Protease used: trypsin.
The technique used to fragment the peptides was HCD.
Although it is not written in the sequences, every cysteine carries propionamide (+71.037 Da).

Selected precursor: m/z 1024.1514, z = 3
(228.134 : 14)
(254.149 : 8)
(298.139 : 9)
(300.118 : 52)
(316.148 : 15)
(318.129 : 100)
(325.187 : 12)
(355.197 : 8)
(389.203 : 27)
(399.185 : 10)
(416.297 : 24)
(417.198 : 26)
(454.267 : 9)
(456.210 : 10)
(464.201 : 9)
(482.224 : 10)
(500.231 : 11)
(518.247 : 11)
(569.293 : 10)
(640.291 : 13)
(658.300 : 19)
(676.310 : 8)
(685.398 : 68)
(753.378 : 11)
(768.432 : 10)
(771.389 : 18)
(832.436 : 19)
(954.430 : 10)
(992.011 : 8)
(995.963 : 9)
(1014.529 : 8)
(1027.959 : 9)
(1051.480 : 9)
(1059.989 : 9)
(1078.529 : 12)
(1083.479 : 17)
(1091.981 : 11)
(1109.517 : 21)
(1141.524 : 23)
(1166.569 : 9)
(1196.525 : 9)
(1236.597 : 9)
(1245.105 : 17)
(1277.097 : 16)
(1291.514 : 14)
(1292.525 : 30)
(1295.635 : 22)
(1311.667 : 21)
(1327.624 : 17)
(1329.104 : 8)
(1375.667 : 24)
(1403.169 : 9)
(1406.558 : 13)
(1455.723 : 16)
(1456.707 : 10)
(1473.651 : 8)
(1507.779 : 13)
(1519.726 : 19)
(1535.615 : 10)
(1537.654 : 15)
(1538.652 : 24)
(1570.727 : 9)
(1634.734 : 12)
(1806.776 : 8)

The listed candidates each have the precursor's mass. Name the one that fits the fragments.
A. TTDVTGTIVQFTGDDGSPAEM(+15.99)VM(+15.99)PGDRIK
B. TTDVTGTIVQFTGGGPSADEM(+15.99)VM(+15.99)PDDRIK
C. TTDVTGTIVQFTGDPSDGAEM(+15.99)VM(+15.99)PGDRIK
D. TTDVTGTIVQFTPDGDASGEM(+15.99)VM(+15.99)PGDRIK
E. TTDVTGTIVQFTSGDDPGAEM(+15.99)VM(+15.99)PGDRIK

The peptide is TTDVTGTIVQFTGDDGSPAEM(+15.99)VM(+15.99)PGDRIK (A). Matched b and y ions by option: 18 for A, 12 for B, 16 for C, 15 for D and 15 for E.

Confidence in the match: 0.99
Fragment annotation: internal VQ 228.134, internal PAE 298.139, b3-H2O 300.118, internal TDV 316.148, b3 318.129, a4 389.203, b4-H2O 399.185, y3 416.297, b4 417.198, b5-H2O 500.231, b5 518.247, b7-H2O 658.300, b7 676.310, y6 685.398, y7-CH4SO 768.432, b8-H2O 771.389, y7 832.436, y18²⁺ 954.430, y19-CH4SO²⁺ 995.963, y19²⁺ 1027.959, y20-CH4SO²⁺ 1059.989, y9 1078.529, y20-NH3²⁺ 1083.479, y20²⁺ 1091.981, y21-CH4SO²⁺ 1109.517, y21²⁺ 1141.524, y24-CH4SO²⁺ 1245.105, y24²⁺ 1277.097, y12-CH4SO 1311.667, y25²⁺ 1327.624, y12 1375.667, y14-CH4SO 1455.723, y14 1519.726, y15 1634.734, y17 1806.776